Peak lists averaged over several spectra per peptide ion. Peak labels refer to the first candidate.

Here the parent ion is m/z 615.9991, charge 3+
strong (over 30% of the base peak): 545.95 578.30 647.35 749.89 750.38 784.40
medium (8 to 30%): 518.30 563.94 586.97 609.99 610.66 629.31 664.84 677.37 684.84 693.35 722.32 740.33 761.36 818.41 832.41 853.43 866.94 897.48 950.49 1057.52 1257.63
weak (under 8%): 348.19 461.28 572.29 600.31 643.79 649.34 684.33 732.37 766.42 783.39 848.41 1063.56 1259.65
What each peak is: 518.30 -> y4+, 647.35 -> y5+ +E, 784.40 -> y6+ +H, 897.48 -> y7+ +I, 1057.52 -> y8+ +C(cam), 1257.63 -> y10+ +SI, 629.31 -> y10++, 693.35 -> y11++ +Q, 749.89 -> y12++ +I, 818.41 -> y13++ +H, 545.95 -> y13+++, 866.94 -> y14++ +P, 578.30 -> y14+++, 348.19 -> b3+ +LPH, 461.28 -> b4+ +I, 600.31 -> b10++, 664.84 -> b11++ +E, 684.33 -> y11-H2O++, 684.84 -> y11-NH3++, 609.99 -> prec-H2O+++, 750.38 -> y12++ isotope
Ranking:
1) LPHIQSIC(cam)IHEMVIR | secure
Mods: carbamidomethylation on C8
Theoretical neutral mass: 1844.9753 Da
Matched intensity: 77%

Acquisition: The analysed material came from Zea mays. The technique used to fragment the peptides was CID.